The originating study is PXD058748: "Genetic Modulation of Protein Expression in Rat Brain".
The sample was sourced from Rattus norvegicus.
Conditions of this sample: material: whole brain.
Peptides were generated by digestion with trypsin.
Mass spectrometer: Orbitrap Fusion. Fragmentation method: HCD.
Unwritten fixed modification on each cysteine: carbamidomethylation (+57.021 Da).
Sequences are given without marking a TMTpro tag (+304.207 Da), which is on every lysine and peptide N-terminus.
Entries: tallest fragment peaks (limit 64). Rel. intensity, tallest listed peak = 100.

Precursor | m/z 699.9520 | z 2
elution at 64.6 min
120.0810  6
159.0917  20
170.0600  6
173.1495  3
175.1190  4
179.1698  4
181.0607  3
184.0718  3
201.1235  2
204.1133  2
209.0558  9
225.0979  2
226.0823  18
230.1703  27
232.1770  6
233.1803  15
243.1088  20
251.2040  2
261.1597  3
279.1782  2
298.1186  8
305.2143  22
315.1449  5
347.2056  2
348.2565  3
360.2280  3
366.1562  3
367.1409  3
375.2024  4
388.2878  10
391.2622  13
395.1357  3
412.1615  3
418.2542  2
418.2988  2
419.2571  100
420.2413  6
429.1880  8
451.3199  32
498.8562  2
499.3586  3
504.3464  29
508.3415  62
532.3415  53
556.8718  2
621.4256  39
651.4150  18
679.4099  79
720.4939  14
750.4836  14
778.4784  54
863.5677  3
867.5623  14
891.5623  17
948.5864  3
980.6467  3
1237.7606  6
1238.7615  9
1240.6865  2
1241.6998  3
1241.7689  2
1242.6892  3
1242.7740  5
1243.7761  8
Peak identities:
| m/z | ion |
|---|---|
| 120.0810 | Imm-F |
| 261.1597 | int(IF) |
| 305.2143 | whole tag |
| 360.2280 | int(IFV) |
| 391.2622 | a1 |
| 419.2571 | b1 |
| 451.3199 | y1 |
| 504.3464 | a2 |
| 508.3415 | y2 |
| 532.3415 | b2 |
| 621.4256 | y3 |
| 651.4150 | a3 |
| 679.4099 | b3 |
| 720.4939 | y4 |
| 750.4836 | a4 |
| 778.4784 | b4 |
| 863.5677 | a5 |
| 867.5623 | y5 |
| 891.5623 | b5 |
| 948.5864 | b6 |
| 980.6467 | y6 |
Peptide call: NIFVLGK (70%) / NIVFLGK (5%) / none of these (25%)
The order of two neighbouring residues is in doubt.